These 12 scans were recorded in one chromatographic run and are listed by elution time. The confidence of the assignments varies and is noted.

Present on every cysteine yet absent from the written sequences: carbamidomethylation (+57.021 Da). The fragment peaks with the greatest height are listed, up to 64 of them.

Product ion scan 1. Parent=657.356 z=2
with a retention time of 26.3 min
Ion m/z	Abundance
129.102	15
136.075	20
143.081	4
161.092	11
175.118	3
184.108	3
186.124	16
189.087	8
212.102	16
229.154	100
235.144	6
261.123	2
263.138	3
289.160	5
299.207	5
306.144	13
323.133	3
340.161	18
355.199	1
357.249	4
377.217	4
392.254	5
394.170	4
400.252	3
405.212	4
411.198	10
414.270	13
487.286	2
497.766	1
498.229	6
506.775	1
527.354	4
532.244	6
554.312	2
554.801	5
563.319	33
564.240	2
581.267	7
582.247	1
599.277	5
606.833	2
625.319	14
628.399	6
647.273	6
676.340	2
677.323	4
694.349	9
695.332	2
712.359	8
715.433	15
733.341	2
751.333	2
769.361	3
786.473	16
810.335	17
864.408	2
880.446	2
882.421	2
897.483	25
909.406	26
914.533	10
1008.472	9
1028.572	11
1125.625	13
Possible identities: {"TSPNQASTIGKPL": "confident, 99%"}
Mods: none
Share of listed intensity explained: 59%
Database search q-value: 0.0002
Species: Sordaria macrospora
Cleavage: one end was not made by the enzyme
Residues whose order the peaks leave open: P12-L13
Fragment ions:
161.09 a2
184.11 int. PN-CO
186.12 int. GK
189.09 b2
212.10 int. PN
229.15 y2
299.21 int. IGK
340.16 int. PNQ
357.25 y3
400.25 int. TIGK
411.20 int. PNQA
414.27 y4
498.23 int. PNQAS
527.35 y5
554.31 y11-H2O++
554.80 y11-NH3++
563.32 y11++
581.27 b6-H2O
582.25 b6-NH3
599.28 b6
606.83 y12++
628.40 y6
715.43 y7
786.47 y8
914.53 y9
1028.57 y10
1125.63 y11

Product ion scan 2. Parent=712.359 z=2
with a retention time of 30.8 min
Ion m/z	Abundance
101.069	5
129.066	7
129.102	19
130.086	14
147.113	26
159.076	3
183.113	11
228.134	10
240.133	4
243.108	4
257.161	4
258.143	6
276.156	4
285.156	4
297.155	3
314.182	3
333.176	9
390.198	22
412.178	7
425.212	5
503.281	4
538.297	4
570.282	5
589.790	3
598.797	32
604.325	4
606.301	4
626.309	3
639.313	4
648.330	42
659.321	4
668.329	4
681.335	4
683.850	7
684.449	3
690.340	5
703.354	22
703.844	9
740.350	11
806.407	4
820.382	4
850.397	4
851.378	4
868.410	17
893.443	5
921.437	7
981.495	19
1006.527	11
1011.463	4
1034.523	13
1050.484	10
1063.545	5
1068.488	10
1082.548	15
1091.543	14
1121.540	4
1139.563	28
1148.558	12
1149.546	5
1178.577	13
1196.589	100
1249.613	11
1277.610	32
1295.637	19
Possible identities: not identified

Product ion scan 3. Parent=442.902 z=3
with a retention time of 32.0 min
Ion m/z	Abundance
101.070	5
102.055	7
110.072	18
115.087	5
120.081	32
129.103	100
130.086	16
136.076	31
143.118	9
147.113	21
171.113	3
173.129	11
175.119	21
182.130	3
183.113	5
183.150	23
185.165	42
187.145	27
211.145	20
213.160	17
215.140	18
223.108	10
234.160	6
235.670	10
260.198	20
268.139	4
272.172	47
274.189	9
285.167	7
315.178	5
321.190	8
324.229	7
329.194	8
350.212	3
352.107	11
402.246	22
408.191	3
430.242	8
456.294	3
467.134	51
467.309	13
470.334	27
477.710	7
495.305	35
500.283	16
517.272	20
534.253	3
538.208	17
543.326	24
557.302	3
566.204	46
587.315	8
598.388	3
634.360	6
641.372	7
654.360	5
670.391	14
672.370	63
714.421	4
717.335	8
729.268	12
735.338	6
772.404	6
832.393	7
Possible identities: {"QRPIPW(diox)DGAVR": "tentative, 40%"}
Fragment ions:
101.07 a1
175.12 y1
268.14 b2-NH3
274.19 y2
285.17 b2
402.25 y4
408.19 y7-NH3++
467.31 a4
495.31 b4
517.27 y5
717.34 y6-H2O
735.34 y6
832.39 y7

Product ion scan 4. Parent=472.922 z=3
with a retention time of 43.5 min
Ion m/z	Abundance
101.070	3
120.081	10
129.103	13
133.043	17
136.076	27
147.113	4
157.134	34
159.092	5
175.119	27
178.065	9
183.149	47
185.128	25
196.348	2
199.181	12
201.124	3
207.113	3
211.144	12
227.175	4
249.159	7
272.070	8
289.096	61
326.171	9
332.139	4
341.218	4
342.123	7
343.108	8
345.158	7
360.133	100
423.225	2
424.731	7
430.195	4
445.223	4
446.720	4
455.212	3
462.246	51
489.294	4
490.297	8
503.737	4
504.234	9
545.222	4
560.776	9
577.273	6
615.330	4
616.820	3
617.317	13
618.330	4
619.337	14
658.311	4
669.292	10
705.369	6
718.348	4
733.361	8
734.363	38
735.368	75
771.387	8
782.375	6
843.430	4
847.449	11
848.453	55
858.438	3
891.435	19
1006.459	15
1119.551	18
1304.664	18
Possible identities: {"LAIIDGEKDPW(kyn)R": "fairly confident, 90%"}
Mods: oxidation to kynurenine on W11
Share of listed intensity explained: 24%
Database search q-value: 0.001
Species: Sordaria macrospora
Residues whose order the peaks leave open: L1-A2, G6-E7, P10-W11
Fragment ions:
157.13 a2
159.09 imm W
175.12 y1
185.13 b2
430.20 int. DGEK
445.22 y3-NH3
462.25 y3
503.74 y8++
577.27 y4
616.82 y10++
705.37 y5
891.44 y7
1006.46 y8
1119.55 y9

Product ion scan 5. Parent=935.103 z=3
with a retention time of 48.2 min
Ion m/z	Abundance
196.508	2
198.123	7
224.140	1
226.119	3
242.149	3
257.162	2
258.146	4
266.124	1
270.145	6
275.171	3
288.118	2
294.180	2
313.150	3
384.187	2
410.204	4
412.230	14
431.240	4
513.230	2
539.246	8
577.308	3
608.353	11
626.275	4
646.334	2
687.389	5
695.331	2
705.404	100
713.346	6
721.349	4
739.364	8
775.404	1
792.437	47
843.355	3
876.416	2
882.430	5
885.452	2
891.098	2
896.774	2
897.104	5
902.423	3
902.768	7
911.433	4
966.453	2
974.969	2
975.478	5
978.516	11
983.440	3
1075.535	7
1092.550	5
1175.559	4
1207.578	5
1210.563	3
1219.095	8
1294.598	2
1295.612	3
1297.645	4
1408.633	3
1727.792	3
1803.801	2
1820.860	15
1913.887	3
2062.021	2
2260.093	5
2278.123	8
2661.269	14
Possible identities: {"TS(ph)VSAESLKPVTDNSDNWSPPVHQK": "tentative, 50%", "TSVS(ph)AESLKPVTDNSDNWSPPVHQK": "doubtful, 20%", "TSVSAES(ph)LKPVTDNSDNWSPPVHQK": "doubtful, 15%", "T(ph)SVSAESLKPVTDNSDNWSPPVHQK": "doubtful, 10%"}
Species: Sordaria macrospora
Fragment ions (top candidate):
257.16 y2-H2O
258.15 y2-NH3
266.12 int. HQ
270.15 b3-H3PO4
275.17 y2
288.12 int. SAE
294.18 int. PPV
412.23 y3
431.24 int. PPVH
608.35 y5
705.40 y6
775.40 y7-NH3
792.44 y7
885.45 b9-H3PO4
902.42 y16-NH3++
966.45 y17-NH3++
974.97 y17++
978.52 y8
983.44 b9
1075.54 y9-NH3
1092.55 y9
1207.58 y10
1294.60 y11
1295.61 y11 isotope
1297.65 b13-H3PO4
1408.63 y12
1727.79 b17-H3PO4
1803.80 y16-NH3
1820.86 y16
1913.89 b18-H3PO4
2062.02 y18
2260.09 y20-H2O
2278.12 y20

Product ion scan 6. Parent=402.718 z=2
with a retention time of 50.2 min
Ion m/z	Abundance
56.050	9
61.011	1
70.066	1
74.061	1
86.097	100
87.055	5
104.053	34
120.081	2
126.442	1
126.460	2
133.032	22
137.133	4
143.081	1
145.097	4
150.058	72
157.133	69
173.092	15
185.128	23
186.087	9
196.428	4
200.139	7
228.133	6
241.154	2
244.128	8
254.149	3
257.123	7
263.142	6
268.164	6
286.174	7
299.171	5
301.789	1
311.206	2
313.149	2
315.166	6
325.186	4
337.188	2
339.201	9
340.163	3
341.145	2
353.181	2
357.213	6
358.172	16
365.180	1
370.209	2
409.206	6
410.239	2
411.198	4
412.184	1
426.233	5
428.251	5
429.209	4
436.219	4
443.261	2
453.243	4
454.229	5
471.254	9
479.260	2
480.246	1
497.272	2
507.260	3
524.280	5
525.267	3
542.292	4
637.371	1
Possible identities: {"AITAANIM": "confident, 99%"}
Mods: none
Share of listed intensity explained: 78%
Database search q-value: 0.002
Species: Sordaria macrospora
Cleavage: one end was not made by the enzyme
Residues whose order the peaks leave open: A1-I2
Fragment ions:
74.06 imm T
86.10 imm L/I
87.06 imm N
104.05 imm M
143.08 int. AA
145.10 int. TA-CO
150.06 y1
157.13 a2
173.09 int. TA
185.13 b2
186.09 int. AN
200.14 int. NI-CO
228.13 int. NI
244.13 int. TAA
257.12 int. AAN
263.14 y2
268.16 b3-H2O
286.17 b3
299.17 int. ANI
339.20 b4-H2O
357.21 b4
358.17 int. TAAN
370.21 int. AANI
410.24 b5-H2O
428.25 b5
524.28 b6-H2O
525.27 b6-NH3
542.29 b6
637.37 b7-H2O

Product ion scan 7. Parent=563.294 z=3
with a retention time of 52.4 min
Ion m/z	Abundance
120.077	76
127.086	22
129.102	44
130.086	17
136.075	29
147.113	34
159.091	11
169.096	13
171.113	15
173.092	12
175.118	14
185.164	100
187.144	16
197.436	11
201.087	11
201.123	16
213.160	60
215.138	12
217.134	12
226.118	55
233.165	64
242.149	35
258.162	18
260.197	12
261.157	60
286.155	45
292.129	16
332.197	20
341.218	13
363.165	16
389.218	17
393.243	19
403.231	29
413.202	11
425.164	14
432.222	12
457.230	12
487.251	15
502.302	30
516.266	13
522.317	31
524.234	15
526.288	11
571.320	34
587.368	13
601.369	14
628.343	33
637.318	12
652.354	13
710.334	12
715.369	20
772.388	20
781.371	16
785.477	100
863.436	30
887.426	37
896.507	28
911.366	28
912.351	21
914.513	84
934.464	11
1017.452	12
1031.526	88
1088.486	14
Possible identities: {"FIAAVVAEN(deam)GSGPNVNK": "confident, 99%"}
Mods: deamidation on N9
Share of listed intensity explained: 29%
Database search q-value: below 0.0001
Species: Sordaria macrospora
Residues whose order the peaks leave open: F1-I2, A7-E8, P13-N16
Fragment ions:
129.10 y1-H2O
130.09 y1-NH3
147.11 y1
233.17 a2
242.15 int. AAV
261.16 b2
332.20 b3
341.22 int. AAVV
403.23 b4
502.30 b5
571.32 y5
601.37 b6
628.34 y6
715.37 y7
772.39 y8
887.43 y9

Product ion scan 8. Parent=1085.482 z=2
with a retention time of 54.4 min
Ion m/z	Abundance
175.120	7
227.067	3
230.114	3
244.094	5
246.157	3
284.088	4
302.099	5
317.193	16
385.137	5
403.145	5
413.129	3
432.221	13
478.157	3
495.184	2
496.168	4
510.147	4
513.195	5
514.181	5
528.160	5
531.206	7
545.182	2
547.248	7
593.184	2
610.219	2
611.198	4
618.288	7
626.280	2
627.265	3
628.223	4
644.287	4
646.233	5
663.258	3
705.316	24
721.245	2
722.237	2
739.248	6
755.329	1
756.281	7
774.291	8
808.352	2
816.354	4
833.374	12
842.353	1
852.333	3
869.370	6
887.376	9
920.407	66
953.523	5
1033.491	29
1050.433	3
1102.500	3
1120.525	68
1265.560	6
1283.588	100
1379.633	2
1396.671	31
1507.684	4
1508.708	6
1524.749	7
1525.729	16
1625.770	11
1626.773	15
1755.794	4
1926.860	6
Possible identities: {"DQN(deam)GETQIYSLSQSADDAAR": "confident, 99%"}
Mods: deamidation on N3
Share of listed intensity explained: 80%
Species: Sordaria macrospora
Residues whose order the peaks leave open: D1-Q2, N3-E5
Fragment ions:
175.12 y1
227.07 b2-NH3
230.11 int. TQ
244.09 b2
246.16 y2
284.09 int. N(deam)GE-H2O
302.10 int. N(deam)GE
317.19 y3
403.15 int. N(deam)GET
432.22 y4
528.16 b5-NH3
545.18 b5
547.25 y5
618.29 y6
628.22 b6-H2O
646.23 b6
705.32 y7
756.28 b7-H2O
774.29 b7
816.35 y8-NH3
833.37 y8
869.37 b8-H2O
887.38 b8
920.41 y9
1033.49 y10
1050.43 b9
1120.53 y11
1283.59 y12
1379.63 y13-NH3
1396.67 y13
1625.77 y15
1626.77 y15 isotope
1926.86 y18

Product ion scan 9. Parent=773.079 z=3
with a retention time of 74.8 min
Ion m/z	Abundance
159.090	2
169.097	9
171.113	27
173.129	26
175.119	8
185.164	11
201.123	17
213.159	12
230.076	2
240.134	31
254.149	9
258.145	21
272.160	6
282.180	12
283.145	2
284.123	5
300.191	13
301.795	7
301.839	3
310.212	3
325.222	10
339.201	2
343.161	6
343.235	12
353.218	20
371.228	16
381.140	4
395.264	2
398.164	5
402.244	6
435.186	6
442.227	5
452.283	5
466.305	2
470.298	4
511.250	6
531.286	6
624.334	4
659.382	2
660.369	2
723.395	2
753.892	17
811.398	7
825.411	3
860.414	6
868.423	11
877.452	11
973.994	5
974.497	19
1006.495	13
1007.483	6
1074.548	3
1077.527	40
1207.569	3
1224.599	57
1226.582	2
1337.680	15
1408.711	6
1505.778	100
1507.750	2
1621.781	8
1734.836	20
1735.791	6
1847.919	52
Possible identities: {"VASIVLNDPALFAEW(diox)KENLR": "fairly confident, 90%"}
Mods: dioxidation on W15
Share of listed intensity explained: 82%
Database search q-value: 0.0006
Species: Sordaria macrospora
Residues whose order the peaks leave open: V1-A2, N7-D8, N18-L19
Fragment ions:
159.09 imm W
169.10 int. PA
171.11 b2
173.13 int. SI-CO
175.12 y1
185.16 int. IV-CO
201.12 int. SI
213.16 int. IV
230.08 int. ND
240.13 b3-H2O
254.15 int. ASI-H2O
258.15 b3
272.16 int. ASI
282.18 int. PAL
284.12 int. DPA
300.19 int. SIV
343.16 int. LND
343.24 a4
353.22 b4-H2O
371.23 b4
398.16 int. NDPA
402.24 y3
442.23 int. VLND
452.28 b5-H2O
470.30 b5
531.29 y4
659.38 y5
860.41 y6-NH3
877.45 y6
973.99 y16++
1006.50 y7
1077.53 y8
1207.57 y9-NH3
1224.60 y9
1337.68 y10
1408.71 y11
1505.78 y12
1734.84 y14
1847.92 y15

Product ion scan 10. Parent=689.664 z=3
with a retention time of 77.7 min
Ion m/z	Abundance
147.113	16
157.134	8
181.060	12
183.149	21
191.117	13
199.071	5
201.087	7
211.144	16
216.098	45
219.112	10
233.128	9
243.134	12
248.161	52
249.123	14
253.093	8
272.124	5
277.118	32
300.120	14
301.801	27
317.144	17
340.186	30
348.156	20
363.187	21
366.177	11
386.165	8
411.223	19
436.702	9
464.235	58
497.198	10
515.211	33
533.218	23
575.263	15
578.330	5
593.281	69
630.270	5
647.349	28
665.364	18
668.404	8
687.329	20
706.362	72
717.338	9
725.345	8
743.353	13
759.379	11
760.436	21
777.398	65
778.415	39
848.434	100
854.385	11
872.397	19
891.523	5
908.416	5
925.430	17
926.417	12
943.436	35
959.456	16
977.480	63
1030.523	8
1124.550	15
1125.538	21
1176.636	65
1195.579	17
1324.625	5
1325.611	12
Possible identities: {"SQTSEPIEAFEAAIETDTK": "confident, 99%"}
Mods: none
Share of listed intensity explained: 75%
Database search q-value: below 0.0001
Species: Sordaria macrospora
Cleavage: one end was not made by the enzyme
Residues whose order the peaks leave open: S1-Q2, S4-E5
Fragment ions:
147.11 y1
183.15 int. PI-CO
191.12 int. AF-CO
199.07 b2-NH3
201.09 int. EA
211.14 int. PI
216.10 b2
219.11 int. AF
243.13 int. IE
248.16 y2
249.12 int. FE-CO
272.12 int. EAA
277.12 int. FE
300.12 b3-NH3
317.14 b3
340.19 int. EPI
348.16 int. EAF
363.19 y3
386.17 b4-H2O
411.22 int. PIEA
464.24 y4
515.21 b5-H2O
533.22 b5
575.26 y5-H2O
593.28 y5
630.27 b6
687.33 int. PIEAFE
706.36 y6
725.35 b7-H2O
743.35 b7
759.38 y7-H2O
777.40 y7
848.43 y8
854.39 b8-H2O
872.40 b8
925.43 b9-H2O
926.42 b9-NH3
943.44 b9
977.48 y9
1124.55 y10
1195.58 y11
1324.63 y12

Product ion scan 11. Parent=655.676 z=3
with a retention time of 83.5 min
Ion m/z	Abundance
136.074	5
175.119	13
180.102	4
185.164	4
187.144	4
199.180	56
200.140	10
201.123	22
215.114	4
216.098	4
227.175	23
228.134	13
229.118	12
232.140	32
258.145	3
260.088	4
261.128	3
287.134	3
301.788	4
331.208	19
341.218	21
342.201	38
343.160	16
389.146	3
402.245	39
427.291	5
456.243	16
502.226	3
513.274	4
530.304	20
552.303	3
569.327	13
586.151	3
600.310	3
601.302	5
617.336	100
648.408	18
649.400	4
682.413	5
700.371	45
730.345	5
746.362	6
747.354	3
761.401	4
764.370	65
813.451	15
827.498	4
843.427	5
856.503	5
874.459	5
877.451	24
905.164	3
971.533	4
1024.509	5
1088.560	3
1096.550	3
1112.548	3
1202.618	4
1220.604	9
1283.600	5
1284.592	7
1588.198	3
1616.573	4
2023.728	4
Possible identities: {"LIDINLN(deam)GSFLM(ox)SQAVGR": "fairly confident, 90%"}
Mods: deamidation on N7 and oxidation on M12
Share of listed intensity explained: 82%
Species: Sordaria macrospora
Residues whose order the peaks leave open: I4-N5, N7-F10
Fragment ions:
175.12 y1
199.18 a2
200.14 int. IN-CO
201.12 int. ID-CO
215.11 y2-NH3
216.10 int. SQ
227.18 b2
228.13 int. IN
229.12 int. ID
232.14 y2
260.09 int. N(deam)GS
261.13 int. LM(ox)
287.13 int. SQA
331.21 y3
341.22 int. INL
342.20 b3
343.16 int. DIN
402.25 y4
456.24 int. IDIN
513.27 y5-NH3
530.30 y5
552.30 b5-NH3
569.33 b5
600.31 y6-NH3
617.34 y6
682.41 b6
700.37 y7-CH4SO
746.36 y7-H2O
764.37 y7
813.45 y8-CH4SO
877.45 y8
1088.56 b10
1283.60 y12

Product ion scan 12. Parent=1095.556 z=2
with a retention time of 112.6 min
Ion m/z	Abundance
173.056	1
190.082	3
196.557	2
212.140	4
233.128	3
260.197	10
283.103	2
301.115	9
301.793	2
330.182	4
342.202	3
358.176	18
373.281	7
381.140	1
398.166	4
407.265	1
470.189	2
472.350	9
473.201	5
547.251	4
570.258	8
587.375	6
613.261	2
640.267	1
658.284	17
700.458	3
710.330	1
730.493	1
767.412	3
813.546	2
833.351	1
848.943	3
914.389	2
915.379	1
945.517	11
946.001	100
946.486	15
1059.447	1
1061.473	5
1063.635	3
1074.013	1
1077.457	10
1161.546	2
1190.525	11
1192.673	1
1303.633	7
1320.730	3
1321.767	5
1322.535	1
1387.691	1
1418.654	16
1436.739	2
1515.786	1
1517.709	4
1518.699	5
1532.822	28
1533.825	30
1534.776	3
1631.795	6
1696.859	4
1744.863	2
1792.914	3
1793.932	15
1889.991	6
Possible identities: {"N(deam)GQPPYPDQESYLLDVLLK": "fairly confident, 95%"}
Mods: deamidation on N1
Share of listed intensity explained: 41%
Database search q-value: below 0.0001
Species: Sordaria macrospora
Residues whose order the peaks leave open: N1-G2, P5-Y6, P7-D8, S11-Y12, L18-K19
Fragment ions:
173.06 b2
260.20 y2
283.10 b3-H2O
301.12 b3
342.20 int. LLD
358.18 int. PPY
373.28 y3
381.14 b4-NH3
398.17 b4
470.19 int. PDQE
472.35 y4
473.20 int. PYPD
570.26 int. PPYPD
587.38 y5
640.27 b6-H2O
658.28 b6
700.46 y6
813.55 y7
1063.64 y9
1192.67 y10
1320.73 y11
1515.79 y13-NH3
1532.82 y13
1533.83 y13 isotope
1792.91 y15
1889.99 y16

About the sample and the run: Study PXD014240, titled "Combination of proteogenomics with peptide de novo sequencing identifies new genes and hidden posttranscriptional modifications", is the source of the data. Sample: Sordaria macrospora. Sample details: strain: R19027 (wild type); genotype: wild type; genome: PRJNA391581; material: mycelium; time: 7 days; medium: BMM liquid medium; method: trypsin digestion, pH 8. Cleaved with trypsin.